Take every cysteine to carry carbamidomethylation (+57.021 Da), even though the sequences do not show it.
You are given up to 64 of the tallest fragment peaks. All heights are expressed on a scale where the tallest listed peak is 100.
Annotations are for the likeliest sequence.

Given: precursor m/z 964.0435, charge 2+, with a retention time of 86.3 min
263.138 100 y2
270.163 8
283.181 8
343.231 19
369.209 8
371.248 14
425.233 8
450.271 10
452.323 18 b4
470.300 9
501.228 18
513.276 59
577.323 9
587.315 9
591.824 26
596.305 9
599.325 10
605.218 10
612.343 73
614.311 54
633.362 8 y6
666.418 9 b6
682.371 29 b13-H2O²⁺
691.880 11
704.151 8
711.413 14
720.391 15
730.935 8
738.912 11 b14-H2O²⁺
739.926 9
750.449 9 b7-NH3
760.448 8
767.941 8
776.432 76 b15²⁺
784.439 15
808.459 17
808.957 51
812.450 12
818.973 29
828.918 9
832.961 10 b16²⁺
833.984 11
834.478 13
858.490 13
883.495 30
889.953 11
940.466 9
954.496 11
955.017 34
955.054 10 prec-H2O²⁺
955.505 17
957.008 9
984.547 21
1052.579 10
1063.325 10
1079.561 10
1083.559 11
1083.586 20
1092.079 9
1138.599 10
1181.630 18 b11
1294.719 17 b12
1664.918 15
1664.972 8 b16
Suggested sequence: KLPIDVTEGEVISLGLPF (0.70) / other (0.30)
Measured neutral mass: 1926.072 Da

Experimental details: Organism(s): Homo sapiens. Conditions of this sample: material: esophagogastric junction tissue. Proteolysis was carried out with trypsin. The mass spectrometer used for acquisition was autoflex.